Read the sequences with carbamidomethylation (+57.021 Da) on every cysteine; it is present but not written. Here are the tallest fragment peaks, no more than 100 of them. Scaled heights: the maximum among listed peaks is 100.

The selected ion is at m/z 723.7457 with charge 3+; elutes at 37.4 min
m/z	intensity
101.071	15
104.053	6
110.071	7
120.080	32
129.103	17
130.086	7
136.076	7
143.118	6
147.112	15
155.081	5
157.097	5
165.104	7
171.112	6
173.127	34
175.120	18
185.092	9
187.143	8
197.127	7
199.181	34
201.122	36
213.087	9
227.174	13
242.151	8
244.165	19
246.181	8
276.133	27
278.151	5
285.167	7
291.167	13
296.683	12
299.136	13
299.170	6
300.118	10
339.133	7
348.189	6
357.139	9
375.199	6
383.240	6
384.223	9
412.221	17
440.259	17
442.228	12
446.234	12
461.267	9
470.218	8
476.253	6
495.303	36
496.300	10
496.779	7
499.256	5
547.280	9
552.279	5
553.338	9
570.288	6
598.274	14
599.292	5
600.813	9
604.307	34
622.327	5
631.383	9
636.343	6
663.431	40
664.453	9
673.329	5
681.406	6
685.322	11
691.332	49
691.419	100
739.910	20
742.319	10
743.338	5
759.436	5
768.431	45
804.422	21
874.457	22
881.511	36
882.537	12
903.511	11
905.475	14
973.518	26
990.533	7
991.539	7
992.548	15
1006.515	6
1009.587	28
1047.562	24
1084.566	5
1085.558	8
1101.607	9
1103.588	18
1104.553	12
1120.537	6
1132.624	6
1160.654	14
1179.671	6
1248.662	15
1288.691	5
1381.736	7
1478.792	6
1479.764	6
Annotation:
101.07  a2
110.07  Imm-H
129.10  y1-H2O
130.09  y1-NH3
147.11  y1
246.18  y2
285.17  b3
296.68  b6^2
299.17  GIQ internal
300.12  PN[Deamidated]S internal
357.14  PN[Deamidated]SG internal
383.24  y3
440.26  y4
495.30  b5
496.78  y9-NH3^2
553.34  y5
636.34  b13-NH3^2
663.43  a7
681.41  y6
691.42  b7
739.91  y14^2
768.43  y7
881.51  y8
903.51  b9
973.52  b10-NH3
990.53  b10
991.54  b10 M+1
992.55  y9-NH3
1009.59  y9
1047.56  b11
1160.65  b12
1179.67  y11
1288.69  b13
1381.74  y13
1478.79  y14
Candidates: {"AGRPIPVPN[Deamidated]SGIQISQLGHVK": "95%"}
Modifications: deamidation on N9; Formula: C96H161N29O28; Theoretical neutral mass: 2168.2066 Da; Intensity explained: 43%; Bond coverage: 17 of 20; Precursor neutral mass: 2168.215 Da

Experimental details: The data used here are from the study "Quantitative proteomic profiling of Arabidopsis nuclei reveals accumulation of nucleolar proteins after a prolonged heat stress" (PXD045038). Sample from Arabidopsis thaliana. Sample conditions: strain: Col-0; material: seedling nuclei; time: 15-day-old seedlings; medium: MS medium with 1% sucrose; extract: nuclear protein extract. Enzyme used for proteolysis: trypsin. Instrument of acquisition: Q Exactive Plus.